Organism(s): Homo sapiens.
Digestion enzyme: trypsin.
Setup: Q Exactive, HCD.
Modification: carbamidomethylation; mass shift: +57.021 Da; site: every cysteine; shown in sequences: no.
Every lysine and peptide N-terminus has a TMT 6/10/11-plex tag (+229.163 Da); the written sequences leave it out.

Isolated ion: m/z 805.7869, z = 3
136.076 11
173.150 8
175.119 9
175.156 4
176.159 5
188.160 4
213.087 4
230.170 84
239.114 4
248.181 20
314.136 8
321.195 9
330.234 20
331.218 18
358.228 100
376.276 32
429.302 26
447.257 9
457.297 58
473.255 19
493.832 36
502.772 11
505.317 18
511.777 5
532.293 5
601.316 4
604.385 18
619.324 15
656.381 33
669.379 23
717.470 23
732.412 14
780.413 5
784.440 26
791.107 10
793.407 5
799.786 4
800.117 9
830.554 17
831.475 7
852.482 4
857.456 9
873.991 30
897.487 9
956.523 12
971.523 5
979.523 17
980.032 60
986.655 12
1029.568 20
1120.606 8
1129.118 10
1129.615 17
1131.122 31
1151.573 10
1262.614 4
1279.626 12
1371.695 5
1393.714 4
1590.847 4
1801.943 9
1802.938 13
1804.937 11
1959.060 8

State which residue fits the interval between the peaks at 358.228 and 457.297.
The gap comes to 99.069. The residue that fits is valine (V), residue mass 99.068.

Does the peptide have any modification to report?
None.

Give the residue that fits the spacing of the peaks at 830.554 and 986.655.
The spacing of 156.101 matches arginine (R), whose residue mass is 156.101.

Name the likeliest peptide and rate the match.
QVPDTSVQETDRILVEK
Reliability: 99%

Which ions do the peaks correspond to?
376.276 y1 +K; 505.317 y2 +E; 604.385 y3 +V; 717.470 y4 +L; 830.554 y5 +I; 986.655 y6 +R; 493.832 y6^2; 873.991 y13^2; 1959.060 y15 +PD; 980.032 y15^2; 1029.568 y16^2 +V; 358.228 b1 +Q; 457.297 b2 +V; 669.379 b4 +PD; 857.456 b6 +TS; 956.523 b7 +V; 793.407 b12^2; 971.523 y15-NH3^2; 897.487 b14-H2O^2; 330.234 a1; 429.302 a2; 799.786 precursor-H2O^3; 800.117 precursor-NH3^3; 213.087 internal PD; 314.136 internal PDT; 230.170 whole tag

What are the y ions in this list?
y1, y2, y3, y4, y5, y6, y13, y15 and y16.

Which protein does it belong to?
ER membrane protein complex subunit 4 (EMC4, Q5J8M3), residues 51 to 67.